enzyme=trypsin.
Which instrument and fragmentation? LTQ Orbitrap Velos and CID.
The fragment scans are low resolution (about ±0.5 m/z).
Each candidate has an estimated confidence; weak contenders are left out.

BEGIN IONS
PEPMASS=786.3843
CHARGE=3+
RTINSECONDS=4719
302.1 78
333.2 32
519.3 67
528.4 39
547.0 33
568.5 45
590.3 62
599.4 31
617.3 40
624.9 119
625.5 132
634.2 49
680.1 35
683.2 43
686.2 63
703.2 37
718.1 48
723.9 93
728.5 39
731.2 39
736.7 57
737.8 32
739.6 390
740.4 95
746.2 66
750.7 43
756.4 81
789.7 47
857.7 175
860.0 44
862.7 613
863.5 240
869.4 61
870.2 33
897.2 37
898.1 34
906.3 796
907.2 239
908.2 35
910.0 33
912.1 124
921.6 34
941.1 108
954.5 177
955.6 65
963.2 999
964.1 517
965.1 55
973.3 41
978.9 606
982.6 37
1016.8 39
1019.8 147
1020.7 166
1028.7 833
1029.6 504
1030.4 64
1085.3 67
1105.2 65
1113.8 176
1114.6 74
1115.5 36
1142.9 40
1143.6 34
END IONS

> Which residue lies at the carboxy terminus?
That is arginine (R).

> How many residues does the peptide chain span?
The peptide has 21 residues.

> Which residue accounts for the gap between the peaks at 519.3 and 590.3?
The spacing of 71.0 matches alanine (A), whose residue mass is 71.0.

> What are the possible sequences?
- MGIMNSFVNDIFERIAGEASR (confident, 99%)

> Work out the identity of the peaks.
m/z 963.2: y17++
m/z 1028.7: y18++
m/z 906.3: y16++
m/z 862.7: y15++
m/z 739.6: y13++
m/z 1113.8: y20++
m/z 1019.8: y18-H2O++
m/z 624.9: y11++
m/z 723.9: y19+++
m/z 302.1: b3+
m/z 519.3: y5+
m/z 590.3: y6+
m/z 634.2: b6+
m/z 568.5: y10++
m/z 617.3: b6-NH3+
m/z 333.2: y3+

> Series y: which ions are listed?
y3, y5, y6, y10, y11, y13, y15, y16, y17, y18, y19 and y20.

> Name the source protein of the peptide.
Histone H2B type 1-D (H2BC5, P58876), residues 60 to 80 (shared; other genes: 11).